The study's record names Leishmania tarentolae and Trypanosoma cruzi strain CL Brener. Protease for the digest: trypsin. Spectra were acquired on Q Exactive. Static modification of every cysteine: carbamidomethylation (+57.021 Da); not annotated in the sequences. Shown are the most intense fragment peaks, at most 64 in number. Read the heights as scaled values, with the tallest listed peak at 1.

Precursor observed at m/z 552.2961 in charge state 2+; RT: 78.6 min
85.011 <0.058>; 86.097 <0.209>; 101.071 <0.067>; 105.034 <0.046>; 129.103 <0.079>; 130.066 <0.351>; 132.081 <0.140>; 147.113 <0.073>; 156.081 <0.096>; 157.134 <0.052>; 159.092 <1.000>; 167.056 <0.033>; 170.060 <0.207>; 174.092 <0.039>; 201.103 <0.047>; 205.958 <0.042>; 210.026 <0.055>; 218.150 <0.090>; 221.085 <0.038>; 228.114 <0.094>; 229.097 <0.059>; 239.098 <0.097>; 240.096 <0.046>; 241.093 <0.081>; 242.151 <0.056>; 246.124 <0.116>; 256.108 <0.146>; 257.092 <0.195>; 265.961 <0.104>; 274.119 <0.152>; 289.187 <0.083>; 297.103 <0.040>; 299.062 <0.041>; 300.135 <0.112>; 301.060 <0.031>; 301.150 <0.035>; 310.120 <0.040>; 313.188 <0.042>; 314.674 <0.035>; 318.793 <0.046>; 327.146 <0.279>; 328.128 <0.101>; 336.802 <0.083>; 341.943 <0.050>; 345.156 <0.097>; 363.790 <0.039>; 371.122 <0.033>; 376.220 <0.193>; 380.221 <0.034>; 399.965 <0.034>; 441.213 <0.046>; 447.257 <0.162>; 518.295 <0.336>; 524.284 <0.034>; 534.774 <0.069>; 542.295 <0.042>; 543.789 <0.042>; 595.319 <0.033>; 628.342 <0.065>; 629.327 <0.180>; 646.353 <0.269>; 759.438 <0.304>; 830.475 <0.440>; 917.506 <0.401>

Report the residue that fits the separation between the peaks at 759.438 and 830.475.
It works out to 71.037, which fits alanine (A) (residue mass 71.037).

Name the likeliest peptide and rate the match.
1. WSALQAASAAK (prob. 0.99)

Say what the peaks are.
159.092 W immonium
830.475 y9
917.506 y10
518.295 y6
759.438 y8
327.146 b3-H2O
646.353 y7
86.097 L/I immonium
376.220 y4
629.327 y7-NH3
447.257 y5
274.119 b2
256.108 b2-H2O
246.124 a2
345.156 b3
218.150 y2
289.187 y3
129.103 y1-H2O
147.113 y1
101.071 Q immonium
628.342 y7-H2O
242.151 int LQ
543.789 precursor-NH3++
313.188 int ALQ
314.674 y7-H2O++
301.150 int AASA
380.221 y8++

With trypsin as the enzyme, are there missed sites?
No.

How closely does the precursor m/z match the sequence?
That is an error of +0.5 ppm, since the calculated m/z is 552.2958.

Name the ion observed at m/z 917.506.
Identity of m/z 917.506: y10 - the last 10 residues (SALQAASAAK), charge 1+.